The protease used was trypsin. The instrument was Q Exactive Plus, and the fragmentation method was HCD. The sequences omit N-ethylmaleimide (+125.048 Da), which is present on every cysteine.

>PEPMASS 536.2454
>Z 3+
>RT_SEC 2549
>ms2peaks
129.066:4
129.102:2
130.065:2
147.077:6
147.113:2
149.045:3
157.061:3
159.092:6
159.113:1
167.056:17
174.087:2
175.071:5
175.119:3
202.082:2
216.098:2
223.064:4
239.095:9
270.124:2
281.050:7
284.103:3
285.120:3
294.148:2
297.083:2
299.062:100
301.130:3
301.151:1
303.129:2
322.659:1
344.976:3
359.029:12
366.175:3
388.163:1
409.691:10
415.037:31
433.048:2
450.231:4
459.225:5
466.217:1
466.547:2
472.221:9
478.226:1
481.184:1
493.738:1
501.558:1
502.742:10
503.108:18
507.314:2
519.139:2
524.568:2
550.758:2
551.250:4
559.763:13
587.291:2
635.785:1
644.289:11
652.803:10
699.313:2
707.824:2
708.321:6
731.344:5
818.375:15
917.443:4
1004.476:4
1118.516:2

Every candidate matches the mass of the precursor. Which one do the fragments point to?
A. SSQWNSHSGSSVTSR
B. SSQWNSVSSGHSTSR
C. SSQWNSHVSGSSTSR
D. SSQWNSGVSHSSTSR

SSQWNSVSSGHSTSR, listed as B.

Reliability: firm, 99%
Matched peaks: 147.077 -> a2+ | 157.061 -> b2-H2O+ | 159.092 -> imm W | 175.071 -> b2+ | 175.119 -> y1+ | 285.120 -> b3-H2O+ | 294.148 -> y5++ | 301.151 -> internal NSV | 303.129 -> b3+ | 322.659 -> y6++ | 366.175 -> y7++ | 388.163 -> internal WNS | 409.691 -> y8++ | 450.231 -> y4+ | 459.225 -> y9++ | 478.226 -> y13+++ | 493.738 -> y10-H2O++ | 502.742 -> y10++ | 550.758 -> y11-H2O++ | 551.250 -> y11-NH3++ | 559.763 -> y11++ | 587.291 -> y5+ | 644.289 -> y12-NH3++ | 652.803 -> y12++ | 707.824 -> y13-H2O++ | 708.321 -> y13-NH3++ | 731.344 -> y7+ | 818.375 -> y8+ | 917.443 -> y9+ | 1004.476 -> y10+ | 1118.516 -> y11+